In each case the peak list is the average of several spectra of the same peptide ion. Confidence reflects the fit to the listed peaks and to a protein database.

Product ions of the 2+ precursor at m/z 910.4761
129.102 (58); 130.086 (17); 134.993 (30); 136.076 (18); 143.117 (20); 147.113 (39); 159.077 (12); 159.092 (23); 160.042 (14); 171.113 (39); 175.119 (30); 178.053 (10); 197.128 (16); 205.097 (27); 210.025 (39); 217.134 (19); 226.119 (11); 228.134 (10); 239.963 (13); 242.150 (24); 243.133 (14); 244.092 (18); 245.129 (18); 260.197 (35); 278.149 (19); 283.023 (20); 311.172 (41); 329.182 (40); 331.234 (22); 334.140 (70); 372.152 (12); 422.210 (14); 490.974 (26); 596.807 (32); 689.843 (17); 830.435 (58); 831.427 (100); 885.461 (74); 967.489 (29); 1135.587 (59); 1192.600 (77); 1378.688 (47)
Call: GIASLWGPAHGGANEAALK 99%
Chemical formula: C81H126N24O24 | Calculated mass: 1818.9377 Da | Order not shown by the fragments: G1-I2, P8-A9, G11-A16
Fragment matches: y1 147.113, y2 260.197, y3 331.234, y9 830.435, y10 967.489, y12 1135.587, y13 1192.600, y13 2+ 596.807, y14 1378.688, y14 2+ 689.843, b2 171.113, b3 242.150, b4 329.182, y1-H2O 129.102, y1-NH3 130.086, b4-H2O 311.172, a2 143.117, int(AS) 159.077, int(GPA) 226.119, int(NE) 244.092, int(GANE) 372.152, imm(W) 159.092

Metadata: The sample was prepared from Escherichia coli. Fragmentation was carried out by HCD.